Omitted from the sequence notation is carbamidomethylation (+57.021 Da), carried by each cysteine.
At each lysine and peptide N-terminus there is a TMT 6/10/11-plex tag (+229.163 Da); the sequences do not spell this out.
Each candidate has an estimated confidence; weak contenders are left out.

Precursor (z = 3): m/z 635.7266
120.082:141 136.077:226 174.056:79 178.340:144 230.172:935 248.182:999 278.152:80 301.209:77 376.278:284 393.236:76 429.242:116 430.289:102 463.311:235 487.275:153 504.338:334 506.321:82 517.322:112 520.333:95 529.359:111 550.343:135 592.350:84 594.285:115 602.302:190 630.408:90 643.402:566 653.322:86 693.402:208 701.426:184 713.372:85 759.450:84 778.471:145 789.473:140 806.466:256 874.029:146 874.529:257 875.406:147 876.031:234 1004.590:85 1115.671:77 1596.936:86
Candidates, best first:
1. SSLLEKGLDGAK | 0.99
Modified residues: only the fixed ones
Calculated mass: 1904.1551 Da
Precursor error: +1.5 ppm
Intensity explained: 31%
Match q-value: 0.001
Neutral mass: 1904.158 Da
Fragment assignments: 230.17 is tag ion | 376.28 is y1 | 430.29 is y2-NH3 | 504.34 is y3 | 517.32 is b3 | 550.34 is b6-NH3 2+ | 630.41 is b4 | 701.43 is b9 2+ | 759.45 is b5 | 789.47 is y6

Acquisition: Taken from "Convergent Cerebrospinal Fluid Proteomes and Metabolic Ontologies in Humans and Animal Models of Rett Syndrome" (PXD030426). Species listed for the study: Homo sapiens and Rattus norvegicus. Proteolysis: trypsin. Instrument: Orbitrap Fusion Lumos; fragmentation: HCD.